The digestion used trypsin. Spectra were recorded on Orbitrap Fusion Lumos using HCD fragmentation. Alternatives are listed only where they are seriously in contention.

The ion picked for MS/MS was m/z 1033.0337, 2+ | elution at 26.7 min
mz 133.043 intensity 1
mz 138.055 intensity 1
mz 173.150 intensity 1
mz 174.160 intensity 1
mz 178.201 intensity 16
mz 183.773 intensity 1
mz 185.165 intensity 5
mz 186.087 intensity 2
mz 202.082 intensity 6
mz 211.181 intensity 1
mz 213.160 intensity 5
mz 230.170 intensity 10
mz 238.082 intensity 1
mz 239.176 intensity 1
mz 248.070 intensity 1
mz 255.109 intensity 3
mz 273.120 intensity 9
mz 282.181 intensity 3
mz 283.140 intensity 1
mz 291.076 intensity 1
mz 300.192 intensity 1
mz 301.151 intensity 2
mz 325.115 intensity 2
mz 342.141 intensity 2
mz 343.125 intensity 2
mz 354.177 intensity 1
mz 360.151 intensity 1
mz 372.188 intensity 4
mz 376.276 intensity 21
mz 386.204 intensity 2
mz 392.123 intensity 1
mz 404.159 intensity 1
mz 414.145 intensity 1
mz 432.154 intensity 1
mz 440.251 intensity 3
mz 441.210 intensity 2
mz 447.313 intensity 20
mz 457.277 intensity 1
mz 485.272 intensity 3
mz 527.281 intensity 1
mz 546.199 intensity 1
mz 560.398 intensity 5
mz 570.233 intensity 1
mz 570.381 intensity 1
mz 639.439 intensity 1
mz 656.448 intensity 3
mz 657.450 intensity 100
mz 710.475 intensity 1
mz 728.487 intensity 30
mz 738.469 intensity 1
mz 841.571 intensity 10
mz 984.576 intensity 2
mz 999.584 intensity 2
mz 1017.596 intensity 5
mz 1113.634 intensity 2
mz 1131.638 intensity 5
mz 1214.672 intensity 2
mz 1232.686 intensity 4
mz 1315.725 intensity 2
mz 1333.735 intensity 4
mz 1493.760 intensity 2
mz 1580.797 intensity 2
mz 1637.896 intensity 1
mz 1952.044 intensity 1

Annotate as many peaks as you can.
376.276 -> y1, 447.313 -> y2, 560.398 -> y3, 657.450 -> y4, 1017.596 -> y7, 1131.638 -> y8, 1232.686 -> y9, 1333.735 -> y10, 1493.760 -> y11, 1580.797 -> y12, 213.160 -> b2, 300.192 -> b3, 485.272 -> b5, 639.439 -> y4-H2O, 999.584 -> y7-H2O, 1113.634 -> y8-H2O, 1214.672 -> y9-H2O, 1315.725 -> y10-H2O, 282.181 -> b3-H2O, 185.165 -> a2, 457.277 -> a5, 186.087 -> NA internal, 202.082 -> SN internal, 248.070 -> SC[Carbamidomethyl] internal, 255.109 -> SNA-H2O internal, 273.120 -> SNA internal, 283.140 -> VSN-H2O internal, 301.151 -> VSN internal, 360.151 -> SNAS internal, 372.188 -> VSNA internal, 133.043 -> C(cam) immonium, 230.170 -> cleaved tag

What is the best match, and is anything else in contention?
1. IVSNASC[Carbamidomethyl]TTNC[Carbamidomethyl]LSPLAK[TMT6plex] (prob. 0.99)

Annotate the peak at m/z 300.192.
The identity of the m/z 300.192 peak is b3: the first 3 residues (IVS), charge 1+.

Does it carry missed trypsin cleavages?
It has none.

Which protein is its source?
Glyceraldehyde-3-phosphate dehydrogenase (Gapdhrt, S4R1W1), residues 144 to 160.

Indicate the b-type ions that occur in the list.
b2, b3 and b5.